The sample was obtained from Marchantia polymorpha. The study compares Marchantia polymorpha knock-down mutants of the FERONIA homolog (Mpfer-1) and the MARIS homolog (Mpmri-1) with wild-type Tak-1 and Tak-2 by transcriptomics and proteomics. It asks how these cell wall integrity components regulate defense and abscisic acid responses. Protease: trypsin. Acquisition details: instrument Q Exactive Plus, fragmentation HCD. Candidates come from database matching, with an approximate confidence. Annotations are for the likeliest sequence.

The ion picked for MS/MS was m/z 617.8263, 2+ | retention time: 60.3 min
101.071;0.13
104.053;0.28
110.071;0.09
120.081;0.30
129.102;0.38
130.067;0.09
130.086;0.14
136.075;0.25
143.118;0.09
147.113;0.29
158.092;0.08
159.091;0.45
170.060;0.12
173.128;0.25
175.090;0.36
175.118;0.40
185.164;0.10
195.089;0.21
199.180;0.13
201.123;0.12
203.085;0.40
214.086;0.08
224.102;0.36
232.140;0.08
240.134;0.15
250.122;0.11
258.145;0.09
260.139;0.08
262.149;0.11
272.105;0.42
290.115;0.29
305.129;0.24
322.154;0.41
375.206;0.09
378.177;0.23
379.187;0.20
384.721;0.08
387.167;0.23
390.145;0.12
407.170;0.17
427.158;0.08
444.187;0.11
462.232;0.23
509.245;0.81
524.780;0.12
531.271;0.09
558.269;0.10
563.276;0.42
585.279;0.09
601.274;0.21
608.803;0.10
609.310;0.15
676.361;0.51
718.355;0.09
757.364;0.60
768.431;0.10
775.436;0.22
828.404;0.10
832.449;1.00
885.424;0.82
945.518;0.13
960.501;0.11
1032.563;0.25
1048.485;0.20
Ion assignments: 147.11: y1+ +K; 462.23: y5+; 563.28: y6+ +T; 676.36: y7+ +L; 775.44: y8+ +V; 832.45: y9+ +G; 1032.56: y11+ +SI; 203.09: b2+ +MA; 290.12: b3+ +S; 129.10: y1-H2O+; 130.09: y1-NH3+; 272.11: b3-H2O+; 175.09: a2+; 609.31: precursor-NH3++; 240.13: internal SIG-H2O; 258.15: internal SIG; 104.05: imm. M
Ranked matches: {"MASIGVLTGSNGK": 0.99}
Modified residues: none; Formula: C51H91N15O18S; Matched intensity: 38%; Backbone bonds with an ion: 8 of 12; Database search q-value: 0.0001; From protein: Plant heme peroxidase family profile domain-containing protein (AXG93_4476s1010, A0A176W3Y4); Precursor neutral mass: 1233.638 Da; Residues whose order the peaks leave open: M1-A2, G9-G12